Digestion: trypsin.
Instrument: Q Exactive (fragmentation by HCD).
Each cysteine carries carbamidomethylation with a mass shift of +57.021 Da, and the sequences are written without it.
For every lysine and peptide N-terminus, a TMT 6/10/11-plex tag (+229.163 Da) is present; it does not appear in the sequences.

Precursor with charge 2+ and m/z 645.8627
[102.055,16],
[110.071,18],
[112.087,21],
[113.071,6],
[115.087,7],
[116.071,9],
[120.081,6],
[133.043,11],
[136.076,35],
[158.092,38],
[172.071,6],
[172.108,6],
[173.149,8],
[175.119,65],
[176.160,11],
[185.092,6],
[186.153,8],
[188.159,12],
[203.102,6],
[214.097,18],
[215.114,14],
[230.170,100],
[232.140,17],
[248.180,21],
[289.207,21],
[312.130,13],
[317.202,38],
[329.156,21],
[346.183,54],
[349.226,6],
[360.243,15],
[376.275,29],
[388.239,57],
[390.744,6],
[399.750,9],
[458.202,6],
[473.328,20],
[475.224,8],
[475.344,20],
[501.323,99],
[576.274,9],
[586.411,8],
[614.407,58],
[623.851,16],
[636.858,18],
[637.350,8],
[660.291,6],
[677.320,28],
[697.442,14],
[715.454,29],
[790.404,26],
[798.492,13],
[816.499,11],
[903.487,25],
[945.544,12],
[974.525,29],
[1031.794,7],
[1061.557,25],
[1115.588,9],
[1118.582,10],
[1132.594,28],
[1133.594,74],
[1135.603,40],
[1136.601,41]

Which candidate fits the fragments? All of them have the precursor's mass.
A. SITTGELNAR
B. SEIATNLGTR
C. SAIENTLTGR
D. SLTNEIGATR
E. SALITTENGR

Final answer: E, SALITTENGR. Matched b and y fragment ions: 3 for A, 3 for B, 8 for C, 3 for D and 16 for E.

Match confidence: 0.99
Marked peaks:
m/z 102.055: imm E
m/z 112.087: imm R-NH3
m/z 158.092: y1-NH3
m/z 172.071: int. NG
m/z 175.119: y1
m/z 185.092: int. TT-H2O
m/z 203.102: int. TT
m/z 215.114: y2-NH3
m/z 230.170: whole tag
m/z 232.140: y2
m/z 289.207: a1
m/z 317.202: b1
m/z 329.156: y3-NH3
m/z 346.183: y3
m/z 360.243: a2
m/z 388.239: b2
m/z 458.202: y4-NH3
m/z 473.328: a3
m/z 475.224: y4
m/z 501.323: b3
m/z 576.274: y5
m/z 586.411: a4
m/z 614.407: b4
m/z 636.858: precursor-H2O++
m/z 637.350: precursor-NH3++
m/z 660.291: y6-NH3
m/z 677.320: y6
m/z 697.442: b5-H2O
m/z 715.454: b5
m/z 790.404: y7
m/z 798.492: b6-H2O
m/z 816.499: b6
m/z 903.487: y8
m/z 945.544: b7
m/z 974.525: y9